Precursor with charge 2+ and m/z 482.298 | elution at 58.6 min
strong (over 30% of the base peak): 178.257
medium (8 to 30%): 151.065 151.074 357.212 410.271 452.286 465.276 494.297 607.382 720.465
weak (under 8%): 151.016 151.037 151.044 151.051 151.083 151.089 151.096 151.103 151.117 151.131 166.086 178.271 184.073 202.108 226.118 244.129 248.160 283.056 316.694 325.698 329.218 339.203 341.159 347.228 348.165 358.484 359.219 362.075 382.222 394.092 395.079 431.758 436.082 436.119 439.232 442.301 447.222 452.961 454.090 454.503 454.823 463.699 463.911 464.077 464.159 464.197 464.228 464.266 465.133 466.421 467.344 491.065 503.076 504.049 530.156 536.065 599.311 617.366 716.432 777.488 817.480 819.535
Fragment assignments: y(2) at 248.160, y(3) at 347.228, y(4) at 494.297, y(5) at 607.382, y(6) at 720.465, y(7) at 819.535, y(7)^2+ at 410.271, b(3) at 244.129, b(4) at 357.212, b(6) at 617.366, b(7) at 716.432, b(8) at 817.480, y(3)-18 at 329.218, b(3)-18 at 226.118, b(4)-18 at 339.203, b(5)-18 at 452.286
Peptide matches:
* GSVLLFVTK (prob. 99%)
Modified residues: none
Formula: C46H78N10O12
Monoisotopic mass: 962.5801 Da
Cleavages seen: 7 of 8
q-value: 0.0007
Protein: ATP-dependent RNA helicase DDX42 (DDX42, Q86XP3)
Location: 499-507
Protein's organism: Homo sapiens
Measured neutral mass: 962.581 Da
Residues whose order the peaks leave open: G1-S2

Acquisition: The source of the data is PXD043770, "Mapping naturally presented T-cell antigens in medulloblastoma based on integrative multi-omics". The sample originates from Homo sapiens. Sample conditions: material: brain tumor tissue; clinical group: medulloblastoma; extract: HLA class I immunoprecipitation (W6/32). No enzymatic digestion preceded the measurement of these peptides. The fragmentation method was CID, and the measurements were made on Orbitrap Fusion Lumos.